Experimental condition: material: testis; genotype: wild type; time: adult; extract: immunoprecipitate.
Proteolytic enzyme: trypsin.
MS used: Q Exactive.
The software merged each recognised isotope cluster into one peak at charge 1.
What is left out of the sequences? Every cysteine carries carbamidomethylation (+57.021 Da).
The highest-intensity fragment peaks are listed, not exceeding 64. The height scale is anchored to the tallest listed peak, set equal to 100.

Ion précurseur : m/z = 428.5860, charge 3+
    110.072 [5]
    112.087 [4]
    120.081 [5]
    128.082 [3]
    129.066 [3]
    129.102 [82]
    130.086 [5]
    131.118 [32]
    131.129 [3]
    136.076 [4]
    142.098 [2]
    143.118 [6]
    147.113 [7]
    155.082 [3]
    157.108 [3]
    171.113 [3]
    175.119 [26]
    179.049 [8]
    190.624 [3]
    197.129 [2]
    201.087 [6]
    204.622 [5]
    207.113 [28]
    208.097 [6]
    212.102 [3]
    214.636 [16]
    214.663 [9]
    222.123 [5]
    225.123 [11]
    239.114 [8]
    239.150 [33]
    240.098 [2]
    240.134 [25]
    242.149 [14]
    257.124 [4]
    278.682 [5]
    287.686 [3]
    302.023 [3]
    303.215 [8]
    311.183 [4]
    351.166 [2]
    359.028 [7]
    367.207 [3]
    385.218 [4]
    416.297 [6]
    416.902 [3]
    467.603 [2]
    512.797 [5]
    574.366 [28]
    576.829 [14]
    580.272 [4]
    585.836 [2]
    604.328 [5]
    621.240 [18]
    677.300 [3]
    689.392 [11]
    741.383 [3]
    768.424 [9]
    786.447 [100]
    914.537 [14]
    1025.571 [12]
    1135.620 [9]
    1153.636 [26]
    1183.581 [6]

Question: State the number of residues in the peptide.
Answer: A total of 11 residues.

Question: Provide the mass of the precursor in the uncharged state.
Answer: 1282.736 Da [(m/z − 1.00728) × 3].

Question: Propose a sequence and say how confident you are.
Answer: LQQKPDGTIKR (0.99)

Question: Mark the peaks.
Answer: 175.119 y1+ +R, 303.215 y2+ +K, 416.297 y3+ +I, 574.366 y5+ +GT, 287.686 y5++, 689.392 y6+ +D, 786.447 y7+ +P, 914.537 y8+ +K, 585.836 y10++ +QQ, 242.149 b2+ +LQ, 157.108 y1-H2O+, 278.682 y5-H2O++, 385.218 y7-NH3++, 1025.571 y9-NH3+, 512.797 y9-H2O++, 1153.636 y10-NH3+, 576.829 y10-H2O++, 225.123 b2-NH3+, 257.124 int(QQ), 112.087 immonium R-NH3

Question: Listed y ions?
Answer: y1, y2, y3, y5, y6, y7, y8 and y10.

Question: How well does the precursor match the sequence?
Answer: The m/z should be 428.5859 in theory, so the error is +0.3 ppm.